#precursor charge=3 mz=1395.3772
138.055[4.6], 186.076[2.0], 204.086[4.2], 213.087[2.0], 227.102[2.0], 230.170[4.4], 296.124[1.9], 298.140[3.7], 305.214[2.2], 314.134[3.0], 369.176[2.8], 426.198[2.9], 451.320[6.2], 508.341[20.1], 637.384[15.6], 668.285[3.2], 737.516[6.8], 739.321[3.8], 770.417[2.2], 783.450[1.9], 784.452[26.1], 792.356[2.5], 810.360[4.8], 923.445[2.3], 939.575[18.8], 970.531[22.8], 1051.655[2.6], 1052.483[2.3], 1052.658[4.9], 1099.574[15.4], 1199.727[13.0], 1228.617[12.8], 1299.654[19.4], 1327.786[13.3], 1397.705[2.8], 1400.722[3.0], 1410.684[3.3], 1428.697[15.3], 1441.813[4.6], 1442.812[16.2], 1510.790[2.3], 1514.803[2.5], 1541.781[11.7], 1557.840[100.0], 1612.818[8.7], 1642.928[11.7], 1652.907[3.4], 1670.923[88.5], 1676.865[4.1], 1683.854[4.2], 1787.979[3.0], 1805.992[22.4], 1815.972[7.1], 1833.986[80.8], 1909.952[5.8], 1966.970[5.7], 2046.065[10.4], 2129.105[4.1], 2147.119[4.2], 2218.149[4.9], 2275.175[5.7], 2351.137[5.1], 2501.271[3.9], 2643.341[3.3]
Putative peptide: [TMTpro]-K[TMTpro]SDLFQDDLYPDTAGPEAALEAEEWFEGK[TMTpro]
How sure: 0.99
Modified residues: a TMTpro tag on the N-terminus, a TMTpro tag on K1 and a TMTpro tag on K29; Chemical formula: C171[13C]21H286N36[15N]6O61; Intensity explained: 91%; Cleavages seen: 25 of 28; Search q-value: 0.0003; Protein: Coronin (Coro1c, A6J220); Protein's organism: Rattus norvegicus; Precursor neutral mass: 4183.110 Da; Order taken from the database: S2-D3, P11-D12, P16-E17
Peak labels: internal-PD = 213.087, internal-PE = 227.102, internal-PDT-H2O = 296.124, internal-PEA = 298.140, whole tag = 305.214, internal-PDT = 314.134, internal-PEAA = 369.176, y1 = 451.320, y2 = 508.341, y3 = 637.384, b1 = 737.516, b8-H2O^2 = 770.417, y4 = 784.452, b3 = 939.575, y5 = 970.531, b4 = 1052.658, y6 = 1099.574, b5 = 1199.727, y7 = 1228.617, y8 = 1299.654, b6 = 1327.786, y9-H2O = 1410.684, y9 = 1428.697, b7 = 1442.812, y10 = 1541.781, b8 = 1557.840, y11 = 1612.818, a9 = 1642.928, b9-H2O = 1652.907, b9 = 1670.923, y12 = 1683.854, a10 = 1805.992, b10-H2O = 1815.972, b10 = 1833.986, y14 = 1909.952, y15 = 1966.970, b12 = 2046.065, b13-H2O = 2129.105, b13 = 2147.119, b14 = 2218.149, b15 = 2275.175, y19 = 2351.137, b17 = 2501.271, b19 = 2643.341

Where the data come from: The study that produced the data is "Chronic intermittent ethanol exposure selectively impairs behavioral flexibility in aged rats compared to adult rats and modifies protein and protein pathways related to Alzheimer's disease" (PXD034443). The specimen is from Rattus norvegicus. Sample details: material: hippocampus; time: young adult (8 weeks old at start); tmt mix: ethanol gavage and water gavage rats; fraction: 18. The protein sample was treated with trypsin for digestion. Measurements were performed with Q Exactive HF as the instrument.